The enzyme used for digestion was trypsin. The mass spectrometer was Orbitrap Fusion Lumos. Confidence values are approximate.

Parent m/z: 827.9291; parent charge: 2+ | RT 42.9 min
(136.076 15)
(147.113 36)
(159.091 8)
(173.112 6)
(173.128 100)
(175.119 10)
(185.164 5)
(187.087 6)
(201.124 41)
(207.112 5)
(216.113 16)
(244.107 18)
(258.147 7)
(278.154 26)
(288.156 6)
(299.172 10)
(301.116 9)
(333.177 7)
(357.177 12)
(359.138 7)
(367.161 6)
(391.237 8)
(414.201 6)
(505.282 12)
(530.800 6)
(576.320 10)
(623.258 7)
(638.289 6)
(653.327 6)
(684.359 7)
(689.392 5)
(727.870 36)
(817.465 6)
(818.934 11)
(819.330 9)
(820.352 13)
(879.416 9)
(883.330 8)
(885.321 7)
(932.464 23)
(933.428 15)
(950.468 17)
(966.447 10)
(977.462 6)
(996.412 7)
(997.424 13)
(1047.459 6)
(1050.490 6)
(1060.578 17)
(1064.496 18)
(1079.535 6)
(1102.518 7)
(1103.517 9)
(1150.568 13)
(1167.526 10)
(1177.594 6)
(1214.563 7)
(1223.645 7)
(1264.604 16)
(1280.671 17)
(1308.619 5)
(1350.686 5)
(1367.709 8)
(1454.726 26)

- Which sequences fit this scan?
  TVSSGYKDQLANLMK
Certainty: almost certain
Lower-ranked matches: none

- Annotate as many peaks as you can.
  imm(Y) = 136.076 | y1 = 147.113 | a2 = 173.128 | b2 = 201.124 | y2 = 278.154 | b3 = 288.156 | internal-LAN = 299.172 | b4-H2O = 357.177 | y3 = 391.237 | b5-H2O = 414.201 | y4 = 505.282 | y9 2+ = 530.800 | y5 = 576.320 | y12 2+ = 684.359 | y6 = 689.392 | y13 2+ = 727.870 | y7 = 817.465 | precursor-H2O 2+ = 818.934 | b9 = 966.447 | y9 = 1060.578 | b10 = 1079.535 | b11 = 1150.568 | y10 = 1223.645 | b12 = 1264.604 | y11 = 1280.671 | y12-NH3 = 1350.686 | y12 = 1367.709 | y13 = 1454.726